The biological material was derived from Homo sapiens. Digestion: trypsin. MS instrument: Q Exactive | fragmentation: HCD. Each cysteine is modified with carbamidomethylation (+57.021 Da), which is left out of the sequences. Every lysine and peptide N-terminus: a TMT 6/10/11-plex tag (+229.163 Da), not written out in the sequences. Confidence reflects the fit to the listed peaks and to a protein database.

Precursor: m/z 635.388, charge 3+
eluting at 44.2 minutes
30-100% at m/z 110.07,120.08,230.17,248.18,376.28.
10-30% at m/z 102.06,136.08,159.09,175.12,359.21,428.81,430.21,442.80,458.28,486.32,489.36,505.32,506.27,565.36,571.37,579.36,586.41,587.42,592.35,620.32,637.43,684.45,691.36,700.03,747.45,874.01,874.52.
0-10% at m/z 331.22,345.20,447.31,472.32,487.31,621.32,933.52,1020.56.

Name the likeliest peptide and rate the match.
  KSPLSWIEEK - almost certain, 99%

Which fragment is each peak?
376.28 [y1] | 505.32 [y2] | 747.45 [y4] | 933.52 [y5] | 1020.56 [y6] | 587.42 [b1] | 442.80 [b4²⁺] | 486.32 [b5²⁺] | 579.36 [b6²⁺] | 102.06 [imm(E)] | 159.09 [imm(W)] | 230.17 [tag ion]

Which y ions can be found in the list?
y1, y2, y4, y5 and y6.